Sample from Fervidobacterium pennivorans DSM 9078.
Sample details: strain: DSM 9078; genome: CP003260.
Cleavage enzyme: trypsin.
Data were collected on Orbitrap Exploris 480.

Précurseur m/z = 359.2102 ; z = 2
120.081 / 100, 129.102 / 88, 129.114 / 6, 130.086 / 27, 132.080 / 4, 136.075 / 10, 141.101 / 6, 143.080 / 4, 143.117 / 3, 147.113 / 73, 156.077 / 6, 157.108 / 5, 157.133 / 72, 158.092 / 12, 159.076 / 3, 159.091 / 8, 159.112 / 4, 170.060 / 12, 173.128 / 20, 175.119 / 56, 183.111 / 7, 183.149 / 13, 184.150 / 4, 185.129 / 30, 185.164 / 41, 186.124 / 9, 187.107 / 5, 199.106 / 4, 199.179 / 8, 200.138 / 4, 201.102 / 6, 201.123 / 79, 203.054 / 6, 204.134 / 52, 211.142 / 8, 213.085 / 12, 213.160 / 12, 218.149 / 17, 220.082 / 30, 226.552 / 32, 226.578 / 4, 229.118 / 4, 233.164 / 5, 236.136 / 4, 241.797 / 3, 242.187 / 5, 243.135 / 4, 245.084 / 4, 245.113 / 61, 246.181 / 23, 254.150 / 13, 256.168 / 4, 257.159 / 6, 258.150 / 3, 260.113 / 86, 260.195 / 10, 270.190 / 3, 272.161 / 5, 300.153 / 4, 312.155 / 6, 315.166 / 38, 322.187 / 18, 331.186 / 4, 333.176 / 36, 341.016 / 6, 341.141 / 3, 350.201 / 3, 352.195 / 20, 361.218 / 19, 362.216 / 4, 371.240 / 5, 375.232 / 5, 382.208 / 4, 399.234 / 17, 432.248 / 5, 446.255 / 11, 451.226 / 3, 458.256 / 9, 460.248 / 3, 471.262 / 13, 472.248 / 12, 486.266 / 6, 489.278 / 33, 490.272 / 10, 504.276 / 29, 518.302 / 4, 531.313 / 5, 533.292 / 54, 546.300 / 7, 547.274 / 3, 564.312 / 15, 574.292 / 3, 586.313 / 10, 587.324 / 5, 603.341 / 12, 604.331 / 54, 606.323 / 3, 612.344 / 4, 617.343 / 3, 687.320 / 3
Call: IASLEGK, tentative, 50% or LASIEGK, tentative, 50%
I/L variants: identical fragment masses.
Measured neutral mass: 716.406 Da
Fragment matches (top candidate): {"129.10": "y1-H2O", "147.11": "y1", "157.13": "a2", "533.29": "y5", "604.33": "y6", "204.13": "y2", "315.17": "y3-H2O", "333.18": "y3", "185.13": "b2", "130.09": "y1-NH3", "254.15": "b3-H2O", "446.26": "y4", "586.31": "y6-H2O", "186.12": "y2-H2O", "272.16": "b3", "187.11": "y2-NH3", "300.15": "internal LEG", "350.20": "precursor-H2O^2"}